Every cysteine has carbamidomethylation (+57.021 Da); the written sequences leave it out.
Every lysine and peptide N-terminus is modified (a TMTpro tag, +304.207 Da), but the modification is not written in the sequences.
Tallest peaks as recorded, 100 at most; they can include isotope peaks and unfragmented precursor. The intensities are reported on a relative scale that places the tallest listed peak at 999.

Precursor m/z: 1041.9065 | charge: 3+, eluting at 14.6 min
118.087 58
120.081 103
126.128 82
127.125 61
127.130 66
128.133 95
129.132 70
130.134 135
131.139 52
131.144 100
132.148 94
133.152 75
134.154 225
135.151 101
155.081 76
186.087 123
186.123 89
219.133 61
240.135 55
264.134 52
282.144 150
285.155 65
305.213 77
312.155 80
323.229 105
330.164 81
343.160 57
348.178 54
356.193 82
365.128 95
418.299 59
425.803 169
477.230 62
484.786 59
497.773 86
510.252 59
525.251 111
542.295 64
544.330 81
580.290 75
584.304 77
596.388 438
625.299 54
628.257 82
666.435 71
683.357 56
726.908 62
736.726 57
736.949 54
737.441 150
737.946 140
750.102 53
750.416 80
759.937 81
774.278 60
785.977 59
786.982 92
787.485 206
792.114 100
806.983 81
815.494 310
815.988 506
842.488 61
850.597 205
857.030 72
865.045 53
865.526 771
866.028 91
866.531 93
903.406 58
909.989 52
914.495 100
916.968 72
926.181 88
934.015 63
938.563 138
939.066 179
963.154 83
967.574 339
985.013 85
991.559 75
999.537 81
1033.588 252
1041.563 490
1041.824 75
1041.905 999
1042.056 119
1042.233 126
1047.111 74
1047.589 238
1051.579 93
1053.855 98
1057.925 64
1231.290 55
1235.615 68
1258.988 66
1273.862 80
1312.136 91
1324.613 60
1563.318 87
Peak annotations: 118.087 y1; 219.133 y2; 348.178 y3; 418.299 b1; 850.597 b2; 425.803 b2^2; 596.388 b5^2; 787.485 b9^2; 815.988 b10^2; 865.526 b11^2; 939.066 b12^2; 967.574 b13^2; 1047.589 b14^2; 330.164 y3-18; 806.983 b10-18^2; 857.030 b11-17^2; 1041.905 prec^3; 285.155 internal VAN; 343.160 internal NVE; 365.128 internal FGC; 584.304 internal PTTVAN; 625.299 internal PPFPAD; 120.081 immonium F; 305.213 intact tag; 126.128 tag reporter; 127.125 tag reporter; 127.130 tag reporter; 128.133 tag reporter; 129.132 tag reporter; 130.134 tag reporter; 131.139 tag reporter; 131.144 tag reporter; 132.148 tag reporter; 133.152 tag reporter; 134.154 tag reporter; 135.151 tag reporter; 866.028 b11^2 isotope; 866.531 b11^2 2nd isotope; 1042.233 prec^3 isotope
Proposed sequence: LKPPFPADVGVFGCPTTVANVETV, 0.99
Mods: only the fixed ones; Intensity explained: 53%; Protein's organism: Homo sapiens; Observed mass: 3122.698 Da; Termini: one end was not made by the enzyme

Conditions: Origin (species): Homo sapiens. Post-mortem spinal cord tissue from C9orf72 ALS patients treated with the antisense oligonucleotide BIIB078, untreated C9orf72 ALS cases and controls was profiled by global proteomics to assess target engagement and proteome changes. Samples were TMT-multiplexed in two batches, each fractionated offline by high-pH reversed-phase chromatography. Protease used: trypsin. The instrument in this experiment was Orbitrap Astral; ions were fragmented by HCD.